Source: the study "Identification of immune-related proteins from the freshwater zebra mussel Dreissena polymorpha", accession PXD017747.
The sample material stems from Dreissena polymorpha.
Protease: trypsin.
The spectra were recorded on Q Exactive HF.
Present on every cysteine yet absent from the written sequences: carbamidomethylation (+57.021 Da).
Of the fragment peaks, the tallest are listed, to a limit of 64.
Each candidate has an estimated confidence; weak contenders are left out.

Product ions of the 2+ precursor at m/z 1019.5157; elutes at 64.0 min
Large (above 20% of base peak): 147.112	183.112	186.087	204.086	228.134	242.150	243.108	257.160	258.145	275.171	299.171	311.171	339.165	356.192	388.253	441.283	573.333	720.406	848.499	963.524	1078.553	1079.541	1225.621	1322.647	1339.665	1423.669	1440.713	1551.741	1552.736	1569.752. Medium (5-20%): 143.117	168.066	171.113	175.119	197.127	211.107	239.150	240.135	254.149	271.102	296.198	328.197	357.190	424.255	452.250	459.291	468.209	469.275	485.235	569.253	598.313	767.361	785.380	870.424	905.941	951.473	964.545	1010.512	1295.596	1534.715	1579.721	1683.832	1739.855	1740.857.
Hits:
1) LNAGIETNFDDKFNALQK | almost certain, 99%
Chemical formula: C90H140N24O30 | Monoisotopic mass: 2037.0167 Da | Mass error: +0.1 ppm | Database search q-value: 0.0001
Fragment annotation: int. GI-CO at 143.117, y1 at 147.112, int. GI at 171.113, int. NA at 186.087, b2-NH3 at 211.107, b2 at 228.134, int. LQ at 242.150, int. NAG at 243.108, y2-H2O at 257.160, y2-NH3 at 258.145, y2 at 275.171, b3 at 299.171, a4 at 328.197, b4-NH3 at 339.165, b4 at 356.192, y3 at 388.253, y4-H2O at 441.283, b5-NH3 at 452.250, y4 at 459.291, b5 at 469.275, y5 at 573.333, b6 at 598.313, y6 at 720.406, y13^2+ at 785.380, y7 at 848.499, y15^2+ at 870.424, y16^2+ at 905.941, y8 at 963.524, parent-H2O^2+ at 1010.512, y9 at 1078.553, y10 at 1225.621, y11-NH3 at 1322.647, y11 at 1339.665, y12-NH3 at 1423.669, y12 at 1440.713, y13-H2O at 1551.741, y13-NH3 at 1552.736, y13 at 1569.752, b14 at 1579.721, y15 at 1739.855, y15 isotope at 1740.857